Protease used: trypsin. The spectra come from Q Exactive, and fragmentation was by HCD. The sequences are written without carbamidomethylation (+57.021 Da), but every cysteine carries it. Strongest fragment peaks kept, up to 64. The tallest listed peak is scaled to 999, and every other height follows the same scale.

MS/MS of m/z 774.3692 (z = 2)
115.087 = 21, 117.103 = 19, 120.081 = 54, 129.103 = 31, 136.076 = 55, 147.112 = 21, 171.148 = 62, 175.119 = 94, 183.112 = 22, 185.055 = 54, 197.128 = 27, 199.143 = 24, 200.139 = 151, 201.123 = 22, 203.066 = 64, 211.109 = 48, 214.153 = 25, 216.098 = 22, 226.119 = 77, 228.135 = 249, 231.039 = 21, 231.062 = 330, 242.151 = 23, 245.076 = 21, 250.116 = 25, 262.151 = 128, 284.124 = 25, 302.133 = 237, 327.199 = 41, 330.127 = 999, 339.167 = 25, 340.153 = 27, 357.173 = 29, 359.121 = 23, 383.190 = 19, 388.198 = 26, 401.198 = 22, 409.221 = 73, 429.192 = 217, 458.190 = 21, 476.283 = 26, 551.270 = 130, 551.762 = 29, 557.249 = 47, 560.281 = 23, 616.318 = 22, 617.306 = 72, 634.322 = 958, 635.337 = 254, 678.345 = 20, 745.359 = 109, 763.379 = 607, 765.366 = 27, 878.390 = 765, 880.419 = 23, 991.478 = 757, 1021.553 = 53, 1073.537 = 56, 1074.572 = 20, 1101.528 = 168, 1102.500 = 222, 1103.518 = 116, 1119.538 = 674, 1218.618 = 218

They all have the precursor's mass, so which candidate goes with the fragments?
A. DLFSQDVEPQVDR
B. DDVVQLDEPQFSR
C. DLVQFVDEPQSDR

The answer is B. The b and y ions that match come to 1 for A, 14 for B and 1 for C.

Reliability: 0.99
Annotated peaks: {"120.08": "Imm-F", "171.15": "int(VV-CO)", "175.12": "y1", "199.14": "int(VV)", "200.14": "int(VQ-CO)", "203.07": "a2", "214.15": "int(QL-CO)", "226.12": "int(PQ)", "228.14": "int(VQ)", "231.06": "b2", "242.15": "int(QL)", "245.08": "int(DE)", "262.15": "y2", "302.13": "a3", "327.20": "int(VVQ)", "330.13": "b3", "409.22": "y3", "429.19": "b4", "551.27": "y9-H2O 2+", "551.76": "y9-NH3 2+", "557.25": "b5", "560.28": "y9 2+", "616.32": "y5-H2O", "617.31": "y5-NH3", "634.32": "y5", "745.36": "y6-H2O", "763.38": "y6", "765.37": "precursor-H2O 2+", "878.39": "y7", "991.48": "y8", "1101.53": "y9-H2O", "1102.50": "y9-NH3", "1119.54": "y9", "1218.62": "y10"}